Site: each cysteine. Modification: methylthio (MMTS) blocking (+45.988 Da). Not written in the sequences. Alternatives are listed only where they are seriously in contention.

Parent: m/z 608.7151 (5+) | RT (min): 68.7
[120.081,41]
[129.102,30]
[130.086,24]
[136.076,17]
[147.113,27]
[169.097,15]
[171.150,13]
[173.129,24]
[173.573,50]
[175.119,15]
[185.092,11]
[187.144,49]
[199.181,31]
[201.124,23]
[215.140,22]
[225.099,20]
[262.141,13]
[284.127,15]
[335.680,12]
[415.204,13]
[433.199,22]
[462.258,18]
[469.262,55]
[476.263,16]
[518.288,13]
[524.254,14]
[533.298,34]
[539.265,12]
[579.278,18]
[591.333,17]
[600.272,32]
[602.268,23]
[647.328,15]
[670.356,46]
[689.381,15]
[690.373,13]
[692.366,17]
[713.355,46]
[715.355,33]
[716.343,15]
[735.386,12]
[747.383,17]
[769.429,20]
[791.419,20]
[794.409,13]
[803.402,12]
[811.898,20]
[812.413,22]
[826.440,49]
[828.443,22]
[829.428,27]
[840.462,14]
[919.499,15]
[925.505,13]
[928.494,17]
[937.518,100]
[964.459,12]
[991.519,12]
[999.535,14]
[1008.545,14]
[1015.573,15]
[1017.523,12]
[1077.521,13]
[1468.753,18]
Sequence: LLSHCLLVTLASHHPADFTPAVHASLDK
Estimated confidence: 99%
Other possibilities: none close
Theoretical neutral mass: 3038.5470 Da
Precursor mass error: -2.6 ppm
Cleavages seen: 14 of 27
Order taken from the database: L1-C5, T9-H13, P15-T19, S25-L26
Ion assignments: Imm-F at 120.081, y1-H2O at 129.102, y1-NH3 at 130.086, y1 at 147.113, int(PA) at 169.097, int(LS-CO) at 173.129, int(TL-CO) at 187.144, a2 at 199.181, int(LS) at 201.124, int(TL) at 215.140, int(SH) at 225.099, y2 at 262.141, int(PAD) at 284.127, y6(2+) at 335.680, int(ASHH) at 433.199, y4 at 462.258, y9(2+) at 469.262, int(PAVHA) at 476.263, y5 at 533.298, b5 at 600.272, y6 at 670.356, b6 at 713.355, y7 at 769.429, y15-H2O(2+) at 794.409, y15(2+) at 803.402, b7 at 826.440, y8 at 840.462, y9-H2O at 919.499, b8 at 925.505, y9 at 937.518, b9-H2O at 1008.545, y14 at 1468.753

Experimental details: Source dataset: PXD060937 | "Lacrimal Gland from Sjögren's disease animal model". Organism: Mus musculus. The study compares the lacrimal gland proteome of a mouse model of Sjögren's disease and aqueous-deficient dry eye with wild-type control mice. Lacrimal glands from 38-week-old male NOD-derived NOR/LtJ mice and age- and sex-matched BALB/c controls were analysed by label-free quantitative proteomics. Conditions of this sample: material: lacrimal gland; strain: BALB/c; health: healthy control; time: 38 weeks of age; extract: urea lysate, S-Trap tryptic digest. The digestion used trypsin. Instrument: Orbitrap Fusion ETD, HCD.